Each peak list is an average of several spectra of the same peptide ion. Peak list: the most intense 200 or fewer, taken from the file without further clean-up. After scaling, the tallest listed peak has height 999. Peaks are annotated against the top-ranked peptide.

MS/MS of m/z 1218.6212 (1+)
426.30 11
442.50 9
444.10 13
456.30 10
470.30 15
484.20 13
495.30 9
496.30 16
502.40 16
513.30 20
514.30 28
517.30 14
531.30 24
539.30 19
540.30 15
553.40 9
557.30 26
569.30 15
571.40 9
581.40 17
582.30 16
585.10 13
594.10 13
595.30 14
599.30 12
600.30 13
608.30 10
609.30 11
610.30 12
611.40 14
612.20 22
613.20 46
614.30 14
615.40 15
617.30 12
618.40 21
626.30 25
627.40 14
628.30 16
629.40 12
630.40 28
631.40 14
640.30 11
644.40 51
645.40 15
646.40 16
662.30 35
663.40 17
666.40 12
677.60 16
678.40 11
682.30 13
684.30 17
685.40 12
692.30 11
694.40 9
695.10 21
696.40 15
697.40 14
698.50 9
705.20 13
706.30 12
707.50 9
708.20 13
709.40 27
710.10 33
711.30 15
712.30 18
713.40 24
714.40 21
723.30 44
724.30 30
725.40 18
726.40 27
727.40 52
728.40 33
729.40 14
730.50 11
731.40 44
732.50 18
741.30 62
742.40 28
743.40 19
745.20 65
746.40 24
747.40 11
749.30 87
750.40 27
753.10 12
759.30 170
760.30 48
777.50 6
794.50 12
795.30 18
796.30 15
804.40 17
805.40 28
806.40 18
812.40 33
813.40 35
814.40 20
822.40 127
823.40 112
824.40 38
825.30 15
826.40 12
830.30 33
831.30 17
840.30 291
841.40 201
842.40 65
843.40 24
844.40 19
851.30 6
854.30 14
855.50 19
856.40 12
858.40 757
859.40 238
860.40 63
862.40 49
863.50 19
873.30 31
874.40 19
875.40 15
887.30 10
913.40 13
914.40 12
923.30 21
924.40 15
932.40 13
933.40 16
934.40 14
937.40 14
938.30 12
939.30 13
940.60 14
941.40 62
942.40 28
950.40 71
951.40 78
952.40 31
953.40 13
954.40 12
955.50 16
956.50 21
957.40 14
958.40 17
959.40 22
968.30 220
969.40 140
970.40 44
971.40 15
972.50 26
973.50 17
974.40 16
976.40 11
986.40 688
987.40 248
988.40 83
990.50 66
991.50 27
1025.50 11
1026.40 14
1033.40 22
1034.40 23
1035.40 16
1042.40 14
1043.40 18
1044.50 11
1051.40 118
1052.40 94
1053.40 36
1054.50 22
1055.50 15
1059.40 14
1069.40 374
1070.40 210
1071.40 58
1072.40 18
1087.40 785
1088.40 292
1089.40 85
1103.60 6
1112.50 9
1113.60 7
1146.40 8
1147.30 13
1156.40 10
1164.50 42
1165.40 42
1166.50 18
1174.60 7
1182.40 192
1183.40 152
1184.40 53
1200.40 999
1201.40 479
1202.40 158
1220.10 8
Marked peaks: 749.30 (y7) | 759.30 (b7) | 858.40 (b8) | 986.40 (b9) | 1087.40 (b10) | 840.30 (b8-H2O) | 968.30 (b9-H2O) | 1069.40 (b10-H2O) | 750.40 (y7 isotope) | 760.30 (b7 isotope) | 841.40 (b8-H2O isotope) | 859.40 (b8 isotope) | 969.40 (b9-H2O isotope) | 987.40 (b9 isotope) | 1070.40 (b10-H2O isotope) | 1088.40 (b10 isotope)
Match: IDQLSSDVQTL, confident, 99%
Modified residues: none
Chemical formula: C51H87N13O21
Explained intensity: 43%
From protein: Major outer membrane lipoprotein Lpp (lpp, P69776)
Stretches of unproven order: I1-L4, S5-D7

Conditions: The sample is from Escherichia coli. Fragment ions were generated by CID. Fragment masses are of low resolution, good to about 0.5 m/z.